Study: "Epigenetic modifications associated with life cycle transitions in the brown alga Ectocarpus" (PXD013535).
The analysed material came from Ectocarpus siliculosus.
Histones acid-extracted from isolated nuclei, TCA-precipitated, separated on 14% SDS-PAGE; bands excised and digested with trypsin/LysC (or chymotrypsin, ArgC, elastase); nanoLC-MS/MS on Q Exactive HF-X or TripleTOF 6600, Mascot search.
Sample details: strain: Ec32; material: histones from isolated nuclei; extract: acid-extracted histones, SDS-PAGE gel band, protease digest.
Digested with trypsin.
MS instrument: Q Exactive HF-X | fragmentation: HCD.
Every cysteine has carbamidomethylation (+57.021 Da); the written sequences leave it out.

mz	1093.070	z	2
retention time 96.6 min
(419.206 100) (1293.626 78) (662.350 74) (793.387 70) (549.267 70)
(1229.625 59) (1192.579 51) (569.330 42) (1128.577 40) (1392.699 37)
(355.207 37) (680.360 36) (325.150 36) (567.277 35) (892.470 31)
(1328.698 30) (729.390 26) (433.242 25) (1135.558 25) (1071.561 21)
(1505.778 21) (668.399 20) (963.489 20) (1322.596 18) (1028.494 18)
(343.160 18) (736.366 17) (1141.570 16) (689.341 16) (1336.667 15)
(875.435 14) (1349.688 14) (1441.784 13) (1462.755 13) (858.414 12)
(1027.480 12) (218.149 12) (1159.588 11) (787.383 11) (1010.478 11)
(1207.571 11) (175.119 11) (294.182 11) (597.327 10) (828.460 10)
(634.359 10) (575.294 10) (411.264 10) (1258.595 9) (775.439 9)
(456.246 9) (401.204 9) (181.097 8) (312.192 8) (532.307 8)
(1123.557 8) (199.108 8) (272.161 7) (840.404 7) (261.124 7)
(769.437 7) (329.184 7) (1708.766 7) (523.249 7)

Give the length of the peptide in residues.
The peptide has 21 residues.

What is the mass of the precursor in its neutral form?
With 1.00728 as the proton mass, (m/z − 1.00728) × 2 = 2184.125 Da.

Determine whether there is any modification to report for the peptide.
Yes, the peptide bears cyclisation to pyroglutamate on the N-terminus and oxidation on M20.

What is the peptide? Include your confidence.
(pyro)-QLPSGTLLVTGPYSVNGVPM(ox)R
Confidence: 99%
Could also be: none found

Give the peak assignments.
175.12 is y1, 261.12 is internal-PY, 294.18 is a3, 343.16 is internal-PSGT, 355.21 is y3-CH4SO, 419.21 is y3, 456.25 is internal-PSGTL, 549.27 is b6-H2O, 567.28 is b6, 569.33 is internal-PSGTLL, 575.29 is y5, 662.35 is b7-H2O, 680.36 is b7, 689.34 is y6, 775.44 is b8-H2O, 858.41 is y8-NH3, 875.44 is y8, 1071.56 is y10-CH4SO, 1128.58 is y11-CH4SO, 1135.56 is y10, 1192.58 is y11, 1229.63 is y12-CH4SO, 1293.63 is y12, 1328.70 is y13-CH4SO, 1392.70 is y13, 1441.78 is y14-CH4SO, 1505.78 is y14
Probable second peptide in the scan: LASEIDSAASTLPTIVADSLDDEAVGGM(ox)VSQAK, 3+, precursor 1093.20. Ions: 218.15 is y2, 272.16 is b3, 401.20 is b4, 433.24 is y4, 532.31 is y5, 736.37 is y7, 787.38 is b8, 793.39 is y8, 963.49 is y10, 1159.59 is b12, 1322.60 is y13, 1708.77 is y17